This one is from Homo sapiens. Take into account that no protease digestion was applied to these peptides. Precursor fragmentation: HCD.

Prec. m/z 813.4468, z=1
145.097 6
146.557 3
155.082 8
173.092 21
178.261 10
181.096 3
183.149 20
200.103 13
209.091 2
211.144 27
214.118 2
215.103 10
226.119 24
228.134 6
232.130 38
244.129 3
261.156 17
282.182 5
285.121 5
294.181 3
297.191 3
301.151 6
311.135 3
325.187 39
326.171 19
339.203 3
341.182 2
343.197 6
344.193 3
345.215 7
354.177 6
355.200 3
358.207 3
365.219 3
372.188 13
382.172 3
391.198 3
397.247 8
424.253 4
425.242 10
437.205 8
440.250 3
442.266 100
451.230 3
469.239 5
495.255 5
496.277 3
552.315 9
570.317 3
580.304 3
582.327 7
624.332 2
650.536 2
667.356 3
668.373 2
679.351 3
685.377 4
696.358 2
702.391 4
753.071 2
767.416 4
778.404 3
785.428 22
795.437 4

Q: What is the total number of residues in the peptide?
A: It has 8 residues.

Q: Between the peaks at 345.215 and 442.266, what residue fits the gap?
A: The distance between the peaks is 97.051, which fits the residue mass of proline (P), 97.053.

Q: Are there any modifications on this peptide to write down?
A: No.

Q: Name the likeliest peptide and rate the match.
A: ATAQPLNV
Conf.: 0.99
Alternatives: none

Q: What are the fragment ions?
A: y4 at 442.27, PLN internal at 325.19, y2 at 232.13, PL internal at 211.14, QP internal at 226.12, b2 at 173.09, PL-28 internal at 183.15, AQ internal at 200.10, b4 at 372.19, y4-17 at 425.24, y3 at 345.22, b6 at 582.33, a2 at 145.10, TAQ internal at 301.15, LN internal at 228.13, b4-18 at 354.18, b5 at 469.24, p-18 at 795.44, y4-18 at 424.25, b3 at 244.13, b5-18 at 451.23, a4 at 344.19, QPL internal at 339.20, y6-17 at 624.33, y2-18 at 214.12

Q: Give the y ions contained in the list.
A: y2, y3 and y4.

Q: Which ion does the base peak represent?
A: Assignment for m/z 442.266: y4, i.e. the last 4 residues (PLNV), charge 1+.

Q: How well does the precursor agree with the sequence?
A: The calculated value is m/z 813.4465, and the resulting error is +0.4 ppm.